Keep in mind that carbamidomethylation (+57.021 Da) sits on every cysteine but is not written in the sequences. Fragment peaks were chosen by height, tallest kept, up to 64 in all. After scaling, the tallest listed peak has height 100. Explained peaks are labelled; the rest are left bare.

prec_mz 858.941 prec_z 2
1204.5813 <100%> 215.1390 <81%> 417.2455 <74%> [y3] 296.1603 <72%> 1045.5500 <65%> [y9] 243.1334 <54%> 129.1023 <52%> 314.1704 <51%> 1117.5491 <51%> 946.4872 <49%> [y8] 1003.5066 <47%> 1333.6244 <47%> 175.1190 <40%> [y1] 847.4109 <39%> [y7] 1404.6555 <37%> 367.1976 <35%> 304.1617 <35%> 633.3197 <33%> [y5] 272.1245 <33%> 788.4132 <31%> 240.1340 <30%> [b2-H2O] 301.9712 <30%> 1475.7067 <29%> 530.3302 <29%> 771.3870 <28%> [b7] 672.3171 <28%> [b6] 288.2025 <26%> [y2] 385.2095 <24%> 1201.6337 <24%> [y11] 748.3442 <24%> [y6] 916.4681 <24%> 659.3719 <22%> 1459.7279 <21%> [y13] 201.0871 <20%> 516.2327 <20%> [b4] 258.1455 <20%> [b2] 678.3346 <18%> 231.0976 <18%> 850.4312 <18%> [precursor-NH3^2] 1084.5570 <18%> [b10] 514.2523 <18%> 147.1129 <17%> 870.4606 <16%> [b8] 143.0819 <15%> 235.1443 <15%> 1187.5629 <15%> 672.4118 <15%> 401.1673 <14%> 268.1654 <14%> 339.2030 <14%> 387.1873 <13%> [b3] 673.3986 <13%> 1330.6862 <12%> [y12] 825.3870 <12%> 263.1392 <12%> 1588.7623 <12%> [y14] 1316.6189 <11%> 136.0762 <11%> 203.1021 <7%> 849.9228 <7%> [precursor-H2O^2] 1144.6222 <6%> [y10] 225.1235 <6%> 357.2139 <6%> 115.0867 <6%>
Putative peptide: KEEEGVVVVDSEEIR
Probability: 0.90
Bond coverage: 13 of 14
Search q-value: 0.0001
Neutral mass: 1715.867 Da
Another precursor seems to contribute: EIAAESNSQEEILER, charge 2, m/z 859.41; its peaks: b2 243.1334, y2 304.1617, b3 314.1704, b4 385.2095, b5 514.2523, y4 530.3302, y5 659.3719, y6 788.4132, y7 916.4681, y8 1003.5066, y9 1117.5491, y10 1204.5813, y11 1333.6244, y12 1404.6555

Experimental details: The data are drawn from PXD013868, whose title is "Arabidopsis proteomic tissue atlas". The material is from Arabidopsis thaliana. Conditions of this sample: strain: Columbia-0; genotype: wild type. Digestion enzyme: trypsin. Spectra were recorded on Q Exactive HF using HCD fragmentation.